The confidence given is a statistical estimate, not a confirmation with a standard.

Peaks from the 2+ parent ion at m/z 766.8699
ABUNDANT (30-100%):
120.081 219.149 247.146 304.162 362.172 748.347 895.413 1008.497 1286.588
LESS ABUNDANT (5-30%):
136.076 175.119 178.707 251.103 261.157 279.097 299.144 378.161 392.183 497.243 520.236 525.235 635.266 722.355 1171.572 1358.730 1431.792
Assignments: 175.119 -> y1, 304.162 -> y2, 520.236 -> y4, 635.266 -> y5, 748.347 -> y6, 895.413 -> y7, 1008.497 -> y8, 1171.572 -> y9, 1286.588 -> y10, 247.146 -> b2, 362.172 -> b3, 525.235 -> b4, 219.149 -> a2, 497.243 -> a4, 251.103 -> DY-CO internal, 279.097 -> DY internal, 392.183 -> DYI internal, 120.081 -> F immonium, 136.076 -> Y immonium
Potential peptides: {"FVDYIFLDTDER": "99%"}
Modifications: none; Chemical formula: C71H101N15O23; Calculated monoisotopic mass: 1531.7195 Da; Explained intensity: 93%; Bond coverage: 9 of 11; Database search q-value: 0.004; Source protein: Major capsid protein (MCP, A0A059V7K8); Residues: 138-149; Cleavage: one end was not made by the enzyme

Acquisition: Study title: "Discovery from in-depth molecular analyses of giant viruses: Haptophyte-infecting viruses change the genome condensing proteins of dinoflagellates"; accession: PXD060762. The sample was taken from Prymnesium kappa virus. Sample conditions: strain: RF02; material: purified virions. Peptides were produced with trypsin as the protease. MS/MS on Orbitrap Exploris 240, fragmentation by HCD.